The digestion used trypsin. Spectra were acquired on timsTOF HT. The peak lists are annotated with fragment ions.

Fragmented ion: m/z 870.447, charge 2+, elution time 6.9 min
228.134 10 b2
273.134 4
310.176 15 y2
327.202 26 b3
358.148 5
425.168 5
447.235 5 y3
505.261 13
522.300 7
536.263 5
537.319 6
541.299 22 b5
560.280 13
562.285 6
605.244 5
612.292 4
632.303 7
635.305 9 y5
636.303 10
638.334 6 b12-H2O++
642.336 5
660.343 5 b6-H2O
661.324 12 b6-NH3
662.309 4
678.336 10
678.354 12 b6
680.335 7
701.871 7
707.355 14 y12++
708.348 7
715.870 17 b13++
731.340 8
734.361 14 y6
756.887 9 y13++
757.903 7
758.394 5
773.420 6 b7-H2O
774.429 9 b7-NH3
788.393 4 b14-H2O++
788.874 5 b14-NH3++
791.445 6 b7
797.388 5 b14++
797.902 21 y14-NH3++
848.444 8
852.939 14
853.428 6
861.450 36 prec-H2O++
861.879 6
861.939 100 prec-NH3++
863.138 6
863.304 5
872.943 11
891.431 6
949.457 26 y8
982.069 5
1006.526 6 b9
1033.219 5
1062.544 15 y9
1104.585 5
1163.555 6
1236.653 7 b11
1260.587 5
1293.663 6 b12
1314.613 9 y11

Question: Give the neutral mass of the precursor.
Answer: 1738.879 Da [(m/z − 1.00728) × 2].

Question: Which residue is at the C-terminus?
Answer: Lysine, written K.

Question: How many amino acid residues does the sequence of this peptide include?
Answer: It has 15 residues.

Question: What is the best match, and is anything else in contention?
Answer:
- QVVVDHITNVMGHYK [99%]

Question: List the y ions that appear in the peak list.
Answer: y2, y3, y5, y6, y8, y9, y11, y12 and y13.

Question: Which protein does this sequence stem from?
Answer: Beta-xylanase (CHGG_03680, Q2H7X4), residues 89 to 103.

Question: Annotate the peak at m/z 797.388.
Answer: mz=797.388; ion=b14++; description=the first 14 residues (QVVVDHITNVMGHY), charge 2+